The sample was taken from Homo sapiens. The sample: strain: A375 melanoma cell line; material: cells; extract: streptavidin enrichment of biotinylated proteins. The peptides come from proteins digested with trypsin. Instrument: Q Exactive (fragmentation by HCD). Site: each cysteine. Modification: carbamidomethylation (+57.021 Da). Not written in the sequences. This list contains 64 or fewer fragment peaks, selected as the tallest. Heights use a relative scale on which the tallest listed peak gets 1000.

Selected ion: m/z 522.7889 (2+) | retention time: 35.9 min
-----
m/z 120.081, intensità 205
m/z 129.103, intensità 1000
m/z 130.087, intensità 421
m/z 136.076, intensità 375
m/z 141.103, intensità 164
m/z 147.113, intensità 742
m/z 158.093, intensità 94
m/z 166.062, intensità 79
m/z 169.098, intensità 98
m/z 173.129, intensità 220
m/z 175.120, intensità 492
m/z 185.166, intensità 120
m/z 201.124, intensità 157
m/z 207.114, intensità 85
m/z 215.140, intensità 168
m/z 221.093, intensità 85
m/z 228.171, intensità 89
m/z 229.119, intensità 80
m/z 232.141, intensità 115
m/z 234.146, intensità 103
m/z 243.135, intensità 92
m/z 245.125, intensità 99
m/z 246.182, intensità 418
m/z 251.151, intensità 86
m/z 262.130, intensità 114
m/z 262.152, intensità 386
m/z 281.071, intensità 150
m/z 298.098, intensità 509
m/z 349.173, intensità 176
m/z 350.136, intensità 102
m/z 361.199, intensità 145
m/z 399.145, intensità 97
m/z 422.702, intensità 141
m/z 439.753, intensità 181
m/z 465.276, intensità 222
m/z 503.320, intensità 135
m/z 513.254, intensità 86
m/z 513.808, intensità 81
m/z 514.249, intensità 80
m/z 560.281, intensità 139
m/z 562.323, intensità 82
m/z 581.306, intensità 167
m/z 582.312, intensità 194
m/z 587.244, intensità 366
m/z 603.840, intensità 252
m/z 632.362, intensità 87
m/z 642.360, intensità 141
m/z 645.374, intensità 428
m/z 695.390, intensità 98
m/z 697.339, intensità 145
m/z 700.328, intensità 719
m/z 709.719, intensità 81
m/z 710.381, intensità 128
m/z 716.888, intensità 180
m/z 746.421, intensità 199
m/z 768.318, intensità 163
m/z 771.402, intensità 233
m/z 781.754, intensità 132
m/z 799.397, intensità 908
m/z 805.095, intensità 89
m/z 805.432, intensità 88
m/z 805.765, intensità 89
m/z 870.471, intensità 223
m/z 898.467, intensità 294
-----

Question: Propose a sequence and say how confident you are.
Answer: DRDAEIVVK [0.98]

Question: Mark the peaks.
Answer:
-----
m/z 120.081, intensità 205 [?]
m/z 129.103, intensità 1000 [y1-H2O]
m/z 130.087, intensità 421 [y1-NH3]
m/z 136.076, intensità 375 [?]
m/z 141.103, intensità 164 [?]
m/z 147.113, intensità 742 [y1]
m/z 158.093, intensità 94 [?]
m/z 166.062, intensità 79 [?]
m/z 169.098, intensità 98 [?]
m/z 173.129, intensità 220 [?]
m/z 175.120, intensità 492 [?]
m/z 185.166, intensità 120 [?]
m/z 201.124, intensità 157 [?]
m/z 207.114, intensità 85 [?]
m/z 215.140, intensità 168 [?]
m/z 221.093, intensità 85 [b4-NH3²⁺]
m/z 228.171, intensità 89 [y2-H2O]
m/z 229.119, intensità 80 [?]
m/z 232.141, intensità 115 [?]
m/z 234.146, intensità 103 [?]
m/z 243.135, intensità 92 [?]
m/z 245.125, intensità 99 [?]
m/z 246.182, intensità 418 [y2]
m/z 251.151, intensità 86 [?]
m/z 262.130, intensità 114 [?]
m/z 262.152, intensità 386 [?]
m/z 281.071, intensità 150 [?]
m/z 298.098, intensità 509 [?]
m/z 349.173, intensità 176 [?]
m/z 350.136, intensità 102 [?]
m/z 361.199, intensità 145 [?]
m/z 399.145, intensità 97 [?]
m/z 422.702, intensità 141 [?]
m/z 439.753, intensità 181 [?]
m/z 465.276, intensità 222 [y8²⁺]
m/z 503.320, intensità 135 [?]
m/z 513.254, intensità 86 [?]
m/z 513.808, intensità 81 [?]
m/z 514.249, intensità 80 [?]
m/z 560.281, intensità 139 [?]
m/z 562.323, intensità 82 [?]
m/z 581.306, intensità 167 [?]
m/z 582.312, intensità 194 [?]
m/z 587.244, intensità 366 [b5]
m/z 603.840, intensità 252 [?]
m/z 632.362, intensità 87 [?]
m/z 642.360, intensità 141 [?]
m/z 645.374, intensità 428 [?]
m/z 695.390, intensità 98 [?]
m/z 697.339, intensità 145 [?]
m/z 700.328, intensità 719 [b6]
m/z 709.719, intensità 81 [?]
m/z 710.381, intensità 128 [?]
m/z 716.888, intensità 180 [?]
m/z 746.421, intensità 199 [?]
m/z 768.318, intensità 163 [?]
m/z 771.402, intensità 233 [a7]
m/z 781.754, intensità 132 [?]
m/z 799.397, intensità 908 [b7]
m/z 805.095, intensità 89 [?]
m/z 805.432, intensità 88 [?]
m/z 805.765, intensità 89 [?]
m/z 870.471, intensità 223 [a8]
m/z 898.467, intensità 294 [b8]
-----